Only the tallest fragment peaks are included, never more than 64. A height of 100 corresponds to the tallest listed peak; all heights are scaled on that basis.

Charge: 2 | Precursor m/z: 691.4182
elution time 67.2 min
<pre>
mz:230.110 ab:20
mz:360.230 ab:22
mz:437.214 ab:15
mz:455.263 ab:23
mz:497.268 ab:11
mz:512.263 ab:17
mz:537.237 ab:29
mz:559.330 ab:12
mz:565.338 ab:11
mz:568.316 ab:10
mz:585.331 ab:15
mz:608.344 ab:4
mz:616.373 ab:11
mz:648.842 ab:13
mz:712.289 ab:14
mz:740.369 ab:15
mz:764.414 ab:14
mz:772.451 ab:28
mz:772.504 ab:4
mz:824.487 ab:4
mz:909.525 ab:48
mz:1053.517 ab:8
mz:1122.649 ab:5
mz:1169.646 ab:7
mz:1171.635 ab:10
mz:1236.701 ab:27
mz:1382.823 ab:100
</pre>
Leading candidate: IVFIHGVGEGILK (prob. 0.99)
Modifications: none
Calculated monoisotopic mass: 1380.8129 Da
Precursor mass error: +6.5 ppm
Matched intensity: 32%
Cleavages seen: 6 of 12
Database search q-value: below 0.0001
Stretches of unproven order: I1-V2, G6-V7, G8-I11, L12-K13
Fragment annotation:
<pre>
mz:230.110 ab:20 assignment:none
mz:360.230 ab:22 assignment:b3
mz:437.214 ab:15 assignment:none
mz:455.263 ab:23 assignment:y9++
mz:497.268 ab:11 assignment:none
mz:512.263 ab:17 assignment:none
mz:537.237 ab:29 assignment:none
mz:559.330 ab:12 assignment:none
mz:565.338 ab:11 assignment:none
mz:568.316 ab:10 assignment:none
mz:585.331 ab:15 assignment:y11++
mz:608.344 ab:4 assignment:none
mz:616.373 ab:11 assignment:y6
mz:648.842 ab:13 assignment:none
mz:712.289 ab:14 assignment:none
mz:740.369 ab:15 assignment:none
mz:764.414 ab:14 assignment:none
mz:772.451 ab:28 assignment:y8
mz:772.504 ab:4 assignment:none
mz:824.487 ab:4 assignment:none
mz:909.525 ab:48 assignment:y9
mz:1053.517 ab:8 assignment:none
mz:1122.649 ab:5 assignment:b11
mz:1169.646 ab:7 assignment:y11
mz:1171.635 ab:10 assignment:none
mz:1236.701 ab:27 assignment:none
mz:1382.823 ab:100 assignment:none
</pre>

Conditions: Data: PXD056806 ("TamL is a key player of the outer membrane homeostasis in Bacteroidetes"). Source organism: Flavobacterium johnsoniae. Experimental condition: medium: CYE medium. Digestion protease: trypsin. Instrument = timsTOF Pro.